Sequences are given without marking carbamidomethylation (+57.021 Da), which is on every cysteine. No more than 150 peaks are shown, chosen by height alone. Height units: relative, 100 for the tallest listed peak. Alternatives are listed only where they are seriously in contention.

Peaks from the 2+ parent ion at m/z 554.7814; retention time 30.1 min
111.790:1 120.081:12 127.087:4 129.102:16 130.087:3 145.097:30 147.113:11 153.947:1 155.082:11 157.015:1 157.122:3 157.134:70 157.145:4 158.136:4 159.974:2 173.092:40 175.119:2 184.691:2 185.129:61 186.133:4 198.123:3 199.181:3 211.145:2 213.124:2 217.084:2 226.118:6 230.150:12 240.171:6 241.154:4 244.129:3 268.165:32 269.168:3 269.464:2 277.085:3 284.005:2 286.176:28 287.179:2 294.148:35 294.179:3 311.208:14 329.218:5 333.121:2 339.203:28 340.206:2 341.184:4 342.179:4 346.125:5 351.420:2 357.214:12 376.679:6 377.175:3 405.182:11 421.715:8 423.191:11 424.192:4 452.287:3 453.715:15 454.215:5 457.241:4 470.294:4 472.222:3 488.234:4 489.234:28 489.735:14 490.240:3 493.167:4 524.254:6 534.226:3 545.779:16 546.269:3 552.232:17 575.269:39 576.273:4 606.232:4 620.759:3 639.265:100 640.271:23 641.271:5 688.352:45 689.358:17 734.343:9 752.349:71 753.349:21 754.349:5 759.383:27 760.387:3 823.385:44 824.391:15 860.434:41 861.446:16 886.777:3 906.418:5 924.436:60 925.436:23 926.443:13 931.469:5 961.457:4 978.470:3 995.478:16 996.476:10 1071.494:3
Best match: LATALSEEM[Oxidation]K, probability 0.99
Calculated mass: 1107.5482 Da
Share of listed intensity explained: 89%
Organism: Homo sapiens
Peak annotations: 129.102 is y1-H2O; 130.087 is y1-NH3; 145.097 is AT-CO internal; 147.113 is y1; 155.082 is AT-H2O internal; 157.134 is a2; 158.136 is a2 isotope; 173.092 is AT internal; 185.129 is b2; 186.133 is b2 isotope; 217.084 is SE internal; 226.118 is ATA-H2O internal; 230.150 is y2-CH4SO; 244.129 is ATA internal; 268.165 is b3-H2O; 269.168 is b3-H2O isotope; 277.085 is EM[Oxidation] internal; 286.176 is b3; 287.179 is b3 isotope; 294.148 is y2; 329.218 is a4; 339.203 is b4-H2O; 340.206 is b4-H2O isotope; 346.125 is SEE internal; 357.214 is b4; 376.679 is y6++; 405.182 is y3-H2O; 423.191 is y3; 424.192 is y3 isotope; 452.287 is b5-H2O; 453.715 is y8-H2O++; 454.215 is y8-H2O++ isotope; 470.294 is b5; 488.234 is y4-CH4SO; 489.234 is y9-H2O++; 489.735 is y9-H2O++ isotope; 490.240 is y9-H2O++ 2nd isotope; 534.226 is y4-H2O; 545.779 is p-H2O++; 546.269 is p-NH3++; 552.232 is y4; 575.269 is y5-CH4SO; 576.273 is y5-CH4SO isotope; 639.265 is y5; 640.271 is y5 isotope; 641.271 is y5 2nd isotope; 688.352 is y6-CH4SO; 689.358 is y6-CH4SO isotope; 734.343 is y6-H2O; 752.349 is y6; 753.349 is y6 isotope; 754.349 is y6 2nd isotope; 759.383 is y7-CH4SO; 760.387 is y7-CH4SO isotope; 823.385 is y7; 824.391 is y7 isotope; 860.434 is y8-CH4SO; 906.418 is y8-H2O; 924.436 is y8; 925.436 is y8 isotope; 926.443 is y8 2nd isotope; 931.469 is y9-CH4SO; 995.478 is y9; 996.476 is y9 isotope

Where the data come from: Source organism: Homo sapiens. The digesting enzyme was trypsin. The method of fragmentation was HCD.